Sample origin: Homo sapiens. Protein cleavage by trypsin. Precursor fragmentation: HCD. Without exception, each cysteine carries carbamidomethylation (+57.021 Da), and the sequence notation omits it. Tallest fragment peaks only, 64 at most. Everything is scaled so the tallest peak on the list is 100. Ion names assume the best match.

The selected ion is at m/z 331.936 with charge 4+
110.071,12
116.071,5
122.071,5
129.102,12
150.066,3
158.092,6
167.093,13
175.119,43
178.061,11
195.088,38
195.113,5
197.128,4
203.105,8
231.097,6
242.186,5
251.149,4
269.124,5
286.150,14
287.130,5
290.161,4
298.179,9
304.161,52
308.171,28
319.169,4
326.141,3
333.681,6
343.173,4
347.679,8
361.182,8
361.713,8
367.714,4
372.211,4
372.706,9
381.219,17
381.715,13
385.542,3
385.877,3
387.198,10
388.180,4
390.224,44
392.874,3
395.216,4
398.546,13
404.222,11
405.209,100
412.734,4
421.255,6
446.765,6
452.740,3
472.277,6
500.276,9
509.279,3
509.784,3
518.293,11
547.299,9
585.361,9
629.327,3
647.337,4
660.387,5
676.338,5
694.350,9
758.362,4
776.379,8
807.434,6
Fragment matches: [(175.119, "y(1) +R"), (304.161, "y(2) +Q(deam)"), (405.209, "y(3) +T"), (518.293, "y(4) +I"), (647.337, "y(5) +E"), (776.379, "y(6) +E"), (452.740, "y(7)^2 +K"), (509.279, "y(8)^2 +L"), (385.542, "y(9)^3 +H"), (308.171, "b(3) +IGH"), (421.255, "b(4) +L"), (807.434, "b(7) +KEE"), (404.222, "b(7)^2"), (158.092, "y(1)-NH3"), (286.150, "y(2)-H2O"), (387.198, "y(3)-H2O"), (388.180, "y(3)-NH3"), (629.327, "y(5)-H2O"), (758.362, "y(6)-H2O"), (290.161, "b(3)-H2O"), (660.387, "b(6)-H2O"), (395.216, "b(7)-H2O^2"), (167.093, "internal-GH-CO"), (195.088, "internal-GH"), (231.097, "internal-TQ(deam)"), (242.186, "internal-LK"), (251.149, "internal-HL"), (110.071, "Imm-H"), (385.877, "y(9)^3 iso1"), (509.784, "y(8)^2 iso1")]
Candidate: IGHLKEEITQ(deam)R
Estimated confidence: high
Mods: deamidation on Q10
Bond coverage: 9 of 10
Organism: Homo sapiens